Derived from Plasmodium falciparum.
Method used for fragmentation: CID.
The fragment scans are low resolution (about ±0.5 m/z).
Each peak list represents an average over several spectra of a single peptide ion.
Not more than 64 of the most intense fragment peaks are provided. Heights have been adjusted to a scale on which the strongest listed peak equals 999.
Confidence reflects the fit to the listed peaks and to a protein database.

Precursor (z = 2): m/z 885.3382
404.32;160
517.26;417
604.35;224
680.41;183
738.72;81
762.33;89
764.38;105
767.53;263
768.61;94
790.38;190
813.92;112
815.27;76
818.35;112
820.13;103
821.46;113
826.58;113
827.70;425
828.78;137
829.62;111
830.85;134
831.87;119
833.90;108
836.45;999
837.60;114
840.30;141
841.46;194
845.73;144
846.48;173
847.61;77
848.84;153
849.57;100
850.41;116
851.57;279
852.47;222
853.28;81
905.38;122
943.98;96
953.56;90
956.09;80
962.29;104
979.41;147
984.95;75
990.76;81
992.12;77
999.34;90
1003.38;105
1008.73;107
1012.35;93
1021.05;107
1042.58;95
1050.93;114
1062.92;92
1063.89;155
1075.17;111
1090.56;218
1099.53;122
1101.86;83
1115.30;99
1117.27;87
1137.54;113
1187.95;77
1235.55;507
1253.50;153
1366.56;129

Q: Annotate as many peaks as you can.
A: 404.32 [y3] | 680.41 [y5] | 767.53 [y6] | 1235.55 [y9] | 764.38 [y11 2+] | 1003.38 [b7] | 1090.56 [b8] | 1253.50 [b9] | 1366.56 [b10] | 1137.54 [y9-H3PO4] | 604.35 [b5-H3PO4] | 790.38 [b6-H3PO4] | 905.38 [b7-H3PO4] | 517.26 [y4 or b4-H2O] | 836.45 [prec-H3PO4 2+] | 768.61 [y6 iso1]

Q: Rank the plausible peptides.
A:
* (ac)-AEEYS(ph)WDSYLNDR	0.85
* (ac)-AEEYSWDS(ph)YLNDR	0.15
Too few site-determining ions to place the modification firmly.

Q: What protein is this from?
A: Profilin (Pfn, Q8I2J4), residues 2 to 14.

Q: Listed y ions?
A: y3, y5, y6, y9 and y11.